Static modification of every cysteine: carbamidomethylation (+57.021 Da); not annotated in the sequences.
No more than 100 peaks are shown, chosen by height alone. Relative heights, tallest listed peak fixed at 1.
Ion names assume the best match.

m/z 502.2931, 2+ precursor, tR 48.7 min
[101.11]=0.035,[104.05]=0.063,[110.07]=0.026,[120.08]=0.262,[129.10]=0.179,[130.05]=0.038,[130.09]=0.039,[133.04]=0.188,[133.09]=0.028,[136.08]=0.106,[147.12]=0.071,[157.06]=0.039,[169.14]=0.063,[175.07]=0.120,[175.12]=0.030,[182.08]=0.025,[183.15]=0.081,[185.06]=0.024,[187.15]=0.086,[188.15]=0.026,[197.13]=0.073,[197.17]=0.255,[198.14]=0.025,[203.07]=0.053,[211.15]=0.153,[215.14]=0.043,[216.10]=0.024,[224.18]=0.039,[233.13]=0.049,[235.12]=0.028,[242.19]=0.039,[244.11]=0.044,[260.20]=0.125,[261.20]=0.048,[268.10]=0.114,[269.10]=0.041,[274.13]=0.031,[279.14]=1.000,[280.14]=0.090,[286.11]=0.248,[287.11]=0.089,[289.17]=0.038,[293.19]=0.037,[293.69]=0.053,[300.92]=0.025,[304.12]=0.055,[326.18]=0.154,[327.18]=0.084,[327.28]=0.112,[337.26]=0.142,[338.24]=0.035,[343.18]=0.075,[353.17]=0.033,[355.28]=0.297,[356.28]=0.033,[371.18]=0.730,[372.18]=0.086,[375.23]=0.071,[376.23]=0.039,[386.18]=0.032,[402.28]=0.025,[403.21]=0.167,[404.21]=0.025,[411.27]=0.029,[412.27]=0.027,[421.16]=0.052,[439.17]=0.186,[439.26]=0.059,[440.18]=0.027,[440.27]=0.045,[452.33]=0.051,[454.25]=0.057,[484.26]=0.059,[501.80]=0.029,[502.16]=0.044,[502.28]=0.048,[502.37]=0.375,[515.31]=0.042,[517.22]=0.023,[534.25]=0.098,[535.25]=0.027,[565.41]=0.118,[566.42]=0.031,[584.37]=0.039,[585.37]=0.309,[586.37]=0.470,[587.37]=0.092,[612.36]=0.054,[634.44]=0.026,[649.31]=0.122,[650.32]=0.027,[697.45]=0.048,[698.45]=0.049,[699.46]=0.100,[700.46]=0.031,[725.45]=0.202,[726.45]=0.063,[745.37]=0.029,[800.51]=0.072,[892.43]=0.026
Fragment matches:
a1	101.11
imm C(cam)	133.04
imm Y	136.08
y1	182.08
b2-H2O	224.18
b2	242.19
y2	279.14
y2 isotope	280.14
a3	327.28
b3-H2O	337.26
b3-NH3	338.24
b3	355.28
b3 isotope	356.28
int(PLC)	371.18
int(PLC) isotope	372.18
y3-H2O	421.16
y3	439.17
y3 isotope	440.18
b4	452.33
int(IPLC)	484.26
b5	565.41
b5 isotope	566.42
y5	649.31
y5 isotope	650.32
a6	697.45
b6	725.45
b6 isotope	726.45
Best match: KIIPLCPY
Chance of being right: 99%
Alternatives: n/a
Modifications: only the fixed ones; Mass error: +14.4 ppm; Cleavages seen: 6 of 7; Protein: N-acetyltransferase (CKN69_00025, A0A2R7ZX64); Residues: 67-74; Measured neutral mass: 1002.572 Da

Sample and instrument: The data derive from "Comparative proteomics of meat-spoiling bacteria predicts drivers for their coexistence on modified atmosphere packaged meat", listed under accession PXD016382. Protease: trypsin. The fragmentation method was HCD, and the measurements were made on Q Exactive HF-X.